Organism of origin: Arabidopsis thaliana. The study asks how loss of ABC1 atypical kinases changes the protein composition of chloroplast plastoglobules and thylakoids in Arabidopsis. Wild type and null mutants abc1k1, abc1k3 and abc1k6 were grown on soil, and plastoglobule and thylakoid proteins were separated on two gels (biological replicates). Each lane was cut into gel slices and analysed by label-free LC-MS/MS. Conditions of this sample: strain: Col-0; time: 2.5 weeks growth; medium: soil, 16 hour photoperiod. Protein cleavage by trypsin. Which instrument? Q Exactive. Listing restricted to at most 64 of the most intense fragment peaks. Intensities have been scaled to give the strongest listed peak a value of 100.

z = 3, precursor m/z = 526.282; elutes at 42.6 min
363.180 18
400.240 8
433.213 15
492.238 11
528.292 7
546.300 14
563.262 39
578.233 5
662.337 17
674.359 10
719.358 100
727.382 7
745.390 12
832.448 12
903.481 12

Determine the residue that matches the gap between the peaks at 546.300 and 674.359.
Observed difference: 128.059. Matching residue: glutamine (Q). Residue mass: 128.059.

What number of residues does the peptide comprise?
The peptide is 15 residues long.

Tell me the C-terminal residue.
Lysine, written K.

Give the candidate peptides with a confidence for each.
TSMLLQALGVAESEK
Confidence: almost certain, 99%

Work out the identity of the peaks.
363.180 y3, 433.213 b4, 492.238 y4, 528.292 b5-H2O, 546.300 b5, 563.262 y5, 662.337 y6, 674.359 b6, 719.358 y7, 727.382 b7-H2O, 745.390 b7, 832.448 y8, 903.481 y9

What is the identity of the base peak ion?
The identity of the m/z 719.358 peak is y7: the last 7 residues (GVAESEK), charge 1+.

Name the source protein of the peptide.
Rubisco accumulation factor 1.2, chloroplastic (RAF1.2, Q9SR19), residues 241 to 255; the same sequence is also encoded elsewhere (other genes: 1).

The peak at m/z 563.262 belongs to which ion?
m/z: 563.262 | Ion: y5 | Description: the last 5 residues (AESEK), charge 1+